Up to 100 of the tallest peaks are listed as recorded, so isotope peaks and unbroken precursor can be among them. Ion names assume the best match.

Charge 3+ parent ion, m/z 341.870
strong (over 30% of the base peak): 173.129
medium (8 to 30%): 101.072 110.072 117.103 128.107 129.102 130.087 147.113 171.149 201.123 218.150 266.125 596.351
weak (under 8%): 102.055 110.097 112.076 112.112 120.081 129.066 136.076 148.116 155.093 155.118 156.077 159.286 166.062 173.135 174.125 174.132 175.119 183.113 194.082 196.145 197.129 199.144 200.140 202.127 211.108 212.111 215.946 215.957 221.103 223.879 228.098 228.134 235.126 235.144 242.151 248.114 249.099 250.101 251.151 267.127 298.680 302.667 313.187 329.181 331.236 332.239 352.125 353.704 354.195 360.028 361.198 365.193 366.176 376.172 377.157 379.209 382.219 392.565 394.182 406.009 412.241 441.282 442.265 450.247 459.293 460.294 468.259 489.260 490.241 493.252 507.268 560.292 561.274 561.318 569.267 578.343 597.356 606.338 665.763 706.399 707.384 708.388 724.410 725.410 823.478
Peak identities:
immonium Q	101.072
immonium H	110.072
y1-H2O	129.102
y1-NH3	130.087
y1	147.113
y1 13C	148.116
internal-VV-CO	171.149
a2	173.129
a2 13C	174.132
b2-H2O	183.113
internal-VV	199.144
y2-H2O	200.140
b2	201.123
b2 13C	202.127
y2	218.150
internal-VQ	228.134
internal-QL	242.151
internal-QH	266.125
internal-QH 13C	267.127
y5^2	298.680
internal-QLA	313.187
y3	331.236
y3 13C	332.239
y6-NH3^2	354.195
internal-VQH	365.193
internal-HQL	379.209
internal-QHQ	394.182
y7^2	412.241
y4-H2O	441.282
y4-NH3	442.265
internal-HQLA	450.247
y4	459.293
y4 13C	460.294
internal-VQHQ	493.252
internal-QHQL	507.268
y5	596.351
y5 13C	597.356
y6-NH3	707.384
y6-NH3 13C	708.388
y6	724.410
y6 13C	725.410
y7	823.478
Likeliest peptide: TVVQHQLAK (prob. 0.99)
Mods: none; Chemical formula: C45H78N14O13; Theoretical neutral mass: 1022.5873 Da; Matched intensity: 77%; Cleavages seen: 7 of 8; Precursor neutral mass: 1022.588 Da; Residues whose order the peaks leave open: T1-V2

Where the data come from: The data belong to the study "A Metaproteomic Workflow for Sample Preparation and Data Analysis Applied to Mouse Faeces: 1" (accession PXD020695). Faecal microbial cells extracted in phosphate/Tween buffer, SDS lysis with bead beating, acetone/methanol precipitation, LysC/trypsin digestion, C18 StageTips; EASY-nLC 1200 with 20 cm C18 column, 113 min gradient, Q Exactive HF top-12 DDA with HCD. Experimental condition: organism: mouse gut metagenome; material: faeces. The sample was digested using trypsin. Run on Q Exactive HF, fragmented with HCD.